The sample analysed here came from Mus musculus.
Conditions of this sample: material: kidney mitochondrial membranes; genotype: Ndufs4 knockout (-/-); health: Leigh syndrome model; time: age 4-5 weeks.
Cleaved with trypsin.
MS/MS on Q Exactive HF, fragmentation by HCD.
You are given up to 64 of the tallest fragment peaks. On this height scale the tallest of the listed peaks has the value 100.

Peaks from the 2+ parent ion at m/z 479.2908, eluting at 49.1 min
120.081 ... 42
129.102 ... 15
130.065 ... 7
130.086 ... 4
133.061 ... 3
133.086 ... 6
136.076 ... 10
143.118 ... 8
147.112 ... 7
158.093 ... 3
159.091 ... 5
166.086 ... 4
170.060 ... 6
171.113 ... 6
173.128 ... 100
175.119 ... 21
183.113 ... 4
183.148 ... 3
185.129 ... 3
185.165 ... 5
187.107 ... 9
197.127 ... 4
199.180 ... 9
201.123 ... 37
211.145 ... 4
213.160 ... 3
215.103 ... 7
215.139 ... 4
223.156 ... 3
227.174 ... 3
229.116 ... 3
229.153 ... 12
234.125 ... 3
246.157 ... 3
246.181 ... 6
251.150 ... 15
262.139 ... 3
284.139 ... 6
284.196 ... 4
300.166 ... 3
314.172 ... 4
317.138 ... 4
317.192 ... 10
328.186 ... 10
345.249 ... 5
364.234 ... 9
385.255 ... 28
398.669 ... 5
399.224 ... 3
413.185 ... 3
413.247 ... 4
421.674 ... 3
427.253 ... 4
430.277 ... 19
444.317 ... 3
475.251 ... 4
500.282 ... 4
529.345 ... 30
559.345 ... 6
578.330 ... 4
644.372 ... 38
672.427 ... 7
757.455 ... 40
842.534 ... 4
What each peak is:
175.12 → y1 +R
246.16 → y2 +A
317.19 → y3 +A
430.28 → y4 +L
529.35 → y5 +V
644.37 → y6 +D
757.46 → y7 +L
201.12 → b2 +SL
158.09 → y1-NH3
300.17 → y3-NH3
413.25 → y4-NH3
183.11 → b2-H2O
173.13 → a2
185.13 → LA internal
185.17 → VL-CO internal
187.11 → DV-CO internal
199.18 → LL-CO internal
213.16 → VL internal
215.10 → DV internal
227.17 → LL internal
229.12 → LD internal
284.20 → VLA internal
328.19 → LDV internal
399.22 → DVLA internal
Proposed peptide: SLLDVLAAR
Conf.: 99%
PTMs: none | Calculated mass: 956.5655 Da | Mass error: +1.6 ppm | Intensity explained: 57% | Cleavages seen: 7 of 8 | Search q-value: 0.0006 | Source protein: Broad substrate specificity ATP-binding cassette transporter ABCG2 (Abcg2, Q7TMS5) | Protein positions: 87-95 | Species: Mus musculus | Peptide ends: one end was not made by the enzyme | Stretches of unproven order: S1-L2